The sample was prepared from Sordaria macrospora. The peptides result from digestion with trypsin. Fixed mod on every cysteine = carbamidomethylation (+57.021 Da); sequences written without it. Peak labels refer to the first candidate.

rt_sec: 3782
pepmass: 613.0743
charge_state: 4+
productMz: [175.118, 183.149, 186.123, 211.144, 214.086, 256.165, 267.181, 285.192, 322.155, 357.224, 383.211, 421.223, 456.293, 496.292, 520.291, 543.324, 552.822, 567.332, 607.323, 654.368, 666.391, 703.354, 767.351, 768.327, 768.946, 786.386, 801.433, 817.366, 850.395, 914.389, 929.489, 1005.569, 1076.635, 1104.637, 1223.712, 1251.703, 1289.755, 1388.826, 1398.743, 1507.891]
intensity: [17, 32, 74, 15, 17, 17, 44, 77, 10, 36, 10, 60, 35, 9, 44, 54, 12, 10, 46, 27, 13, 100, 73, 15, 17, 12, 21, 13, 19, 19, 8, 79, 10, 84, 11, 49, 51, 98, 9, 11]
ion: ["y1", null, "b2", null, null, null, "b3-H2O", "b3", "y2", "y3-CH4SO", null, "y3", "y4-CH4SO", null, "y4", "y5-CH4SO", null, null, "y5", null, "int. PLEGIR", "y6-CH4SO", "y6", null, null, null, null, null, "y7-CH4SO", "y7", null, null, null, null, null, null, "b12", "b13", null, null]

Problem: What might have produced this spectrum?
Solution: GKVPLEGIRPIEVFM[Oxidation]CSVVM[Oxidation]R, very strong, 99%
Probable co-eluting peptide: LPYSEFTAQFSALHAR/3 at m/z 613.31, with 211.144 b2, 567.332 y5, 654.368 y6, 801.433 y7, 929.489 y8